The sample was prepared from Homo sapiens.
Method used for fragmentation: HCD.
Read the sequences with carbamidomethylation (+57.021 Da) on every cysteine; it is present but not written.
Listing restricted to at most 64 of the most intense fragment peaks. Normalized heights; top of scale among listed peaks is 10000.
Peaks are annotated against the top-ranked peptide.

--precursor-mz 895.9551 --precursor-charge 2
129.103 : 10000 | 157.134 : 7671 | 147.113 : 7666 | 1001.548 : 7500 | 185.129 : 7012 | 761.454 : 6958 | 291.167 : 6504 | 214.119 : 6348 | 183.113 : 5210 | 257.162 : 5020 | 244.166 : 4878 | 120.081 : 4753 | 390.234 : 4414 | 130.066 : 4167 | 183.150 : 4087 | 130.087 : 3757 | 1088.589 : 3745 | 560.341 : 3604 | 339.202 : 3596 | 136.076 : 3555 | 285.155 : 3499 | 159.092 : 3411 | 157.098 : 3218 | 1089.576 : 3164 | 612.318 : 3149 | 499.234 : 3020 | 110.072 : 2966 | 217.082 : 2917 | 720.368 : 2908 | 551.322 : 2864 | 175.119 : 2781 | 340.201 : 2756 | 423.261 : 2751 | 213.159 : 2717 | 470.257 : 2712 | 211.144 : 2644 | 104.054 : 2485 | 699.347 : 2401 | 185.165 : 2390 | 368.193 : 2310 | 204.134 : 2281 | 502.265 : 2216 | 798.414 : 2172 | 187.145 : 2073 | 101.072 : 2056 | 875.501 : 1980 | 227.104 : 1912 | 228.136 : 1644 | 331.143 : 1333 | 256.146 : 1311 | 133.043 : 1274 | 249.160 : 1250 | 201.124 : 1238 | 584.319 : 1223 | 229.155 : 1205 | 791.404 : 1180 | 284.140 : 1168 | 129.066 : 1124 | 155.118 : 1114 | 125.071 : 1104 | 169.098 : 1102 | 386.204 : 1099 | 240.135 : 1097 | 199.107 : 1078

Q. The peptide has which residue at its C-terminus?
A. Lysine, K.

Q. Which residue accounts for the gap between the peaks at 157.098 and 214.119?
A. That is a gap of 57.021, so it matches glycine (G) (residue mass 57.021).

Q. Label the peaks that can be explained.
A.
imm. M: 104.054
a2: 129.103
y1-NH3: 130.087
imm. C(cam): 133.043
y1: 147.113
b2: 157.098
imm. W: 159.092
y2: 204.134
b3: 214.119
int VGA: 228.136
a4: 257.162
b4: 285.155
y3: 291.167
int CGI: 331.143
y4: 390.234
b6-H2O: 499.234
y6: 560.341
int PLACGI: 612.318
y7: 720.368
y8: 791.404
y10: 1001.548
y11: 1088.589

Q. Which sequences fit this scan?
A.
#1 GVGAMTWSPLACGIVSGK 0.85